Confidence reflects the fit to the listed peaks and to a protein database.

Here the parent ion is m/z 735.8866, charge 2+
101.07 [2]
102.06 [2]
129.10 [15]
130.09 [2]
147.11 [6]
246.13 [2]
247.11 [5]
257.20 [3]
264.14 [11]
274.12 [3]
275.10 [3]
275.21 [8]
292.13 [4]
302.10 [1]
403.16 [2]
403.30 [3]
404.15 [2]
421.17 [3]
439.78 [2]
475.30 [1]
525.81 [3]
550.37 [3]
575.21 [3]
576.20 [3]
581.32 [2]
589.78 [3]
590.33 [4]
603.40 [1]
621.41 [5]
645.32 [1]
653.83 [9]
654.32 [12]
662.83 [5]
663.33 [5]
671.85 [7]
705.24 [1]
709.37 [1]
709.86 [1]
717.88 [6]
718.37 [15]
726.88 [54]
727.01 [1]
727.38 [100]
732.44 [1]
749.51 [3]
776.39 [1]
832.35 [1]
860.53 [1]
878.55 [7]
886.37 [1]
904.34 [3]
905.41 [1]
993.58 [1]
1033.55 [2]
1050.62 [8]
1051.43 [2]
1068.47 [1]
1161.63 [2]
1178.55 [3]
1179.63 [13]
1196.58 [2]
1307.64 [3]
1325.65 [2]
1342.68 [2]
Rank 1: QYEGDEKAFKKK (confident)
Modifications: none | Chemical formula: C66H103N17O21 | Calculated mass: 1469.7514 Da | Precursor mass error: +4.9 ppm | Explained intensity: 88% | Bond coverage: 11 of 11 | Taxon: Acididesulfobacillus acetoxydans | Order not fixed by the main ion series: none
Annotated peaks:
- y1, 147.11
- y2, 275.21
- y3, 403.30
- y4, 550.37
- y5, 621.41
- y6, 749.51
- y7, 878.55
- y7^2, 439.78
- y8, 993.58
- y9, 1050.62
- y9^2, 525.81
- y10, 1179.63
- y10^2, 590.33
- y11, 1342.68
- y11^2, 671.85
- b2, 292.13
- b3, 421.17
- b9, 1068.47
- b10, 1196.58
- b11^2, 662.83
- y1-H2O, 129.10
- y1-NH3, 130.09
- y2-H2O, 257.20
- y7-H2O, 860.53
- y10-H2O, 1161.63
- y10-H2O^2, 581.32
- y11-NH3^2, 663.33
- b2-H2O, 274.12
- b2-NH3, 275.10
- b3-H2O, 403.16
- b3-NH3, 404.15
- b5-H2O, 575.21
- b5-NH3, 576.20
- b6-NH3, 705.24
- b7-H2O, 832.35
- b9-NH3, 1051.43
- b10-H2O, 1178.55
- b10-H2O^2, 589.78
- b11-NH3, 1307.64
- b11-H2O^2, 653.83
- b11-NH3^2, 654.32
- a1, 101.07
- a2, 264.14
- p-H2O^2, 726.88
- p-NH3^2, 727.38
- int. EGD, 302.10
- int. KAFK, 475.30
- immonium E, 102.06

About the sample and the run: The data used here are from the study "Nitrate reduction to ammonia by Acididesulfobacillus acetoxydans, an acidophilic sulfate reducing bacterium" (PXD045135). Biological source: Acididesulfobacillus acetoxydans. The sample: strain: DSM 29876; material: cells; medium: anoxic basal medium with glycerol and yeast extract; time: mid-exponential phase; treatment: sulfate as electron acceptor (20 mM sulfate). The enzyme used for digestion was trypsin. Fragmentation: HCD; instrument: Orbitrap Exploris 480.